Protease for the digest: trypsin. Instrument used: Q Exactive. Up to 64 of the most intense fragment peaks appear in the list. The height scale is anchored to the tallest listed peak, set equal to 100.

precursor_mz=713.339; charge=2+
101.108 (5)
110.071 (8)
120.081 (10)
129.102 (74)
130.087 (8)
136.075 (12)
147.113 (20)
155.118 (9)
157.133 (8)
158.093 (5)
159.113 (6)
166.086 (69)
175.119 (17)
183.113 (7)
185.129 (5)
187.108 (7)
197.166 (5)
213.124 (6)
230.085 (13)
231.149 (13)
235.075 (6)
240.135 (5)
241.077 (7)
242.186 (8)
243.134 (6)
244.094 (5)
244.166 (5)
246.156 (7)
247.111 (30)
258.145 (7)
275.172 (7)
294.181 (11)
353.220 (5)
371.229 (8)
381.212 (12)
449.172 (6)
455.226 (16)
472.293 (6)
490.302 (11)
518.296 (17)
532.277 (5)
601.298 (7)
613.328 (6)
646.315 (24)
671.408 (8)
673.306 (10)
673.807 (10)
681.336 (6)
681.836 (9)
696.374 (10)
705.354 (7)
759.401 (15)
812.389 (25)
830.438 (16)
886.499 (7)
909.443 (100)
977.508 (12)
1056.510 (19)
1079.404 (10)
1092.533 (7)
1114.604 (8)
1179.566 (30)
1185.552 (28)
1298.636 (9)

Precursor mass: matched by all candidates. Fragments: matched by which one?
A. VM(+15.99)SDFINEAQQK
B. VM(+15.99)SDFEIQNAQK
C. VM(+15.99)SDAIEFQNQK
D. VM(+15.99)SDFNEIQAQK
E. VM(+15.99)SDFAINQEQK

E, sequence VM(+15.99)SDFAINQEQK. Matched b and y ion counts: 8 for A, 8 for B, 7 for C, 8 for D and 11 for E.

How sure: almost certain, 99%
Peak assignments: 101.108 -> K immonium | 120.081 -> F immonium | 129.102 -> y1-H2O | 130.087 -> y1-NH3 | 147.113 -> y1 | 183.113 -> b2-CH4SO | 247.111 -> b2 | 258.145 -> y2-NH3 | 275.172 -> y2 | 449.172 -> b4 | 532.277 -> y4 | 646.315 -> y5 | 681.336 -> parent-CH4SO^2 | 681.836 -> parent-CH4SO^2 iso1 | 759.401 -> y6 | 830.438 -> y7 | 977.508 -> y8 | 1092.533 -> y9 | 1179.566 -> y10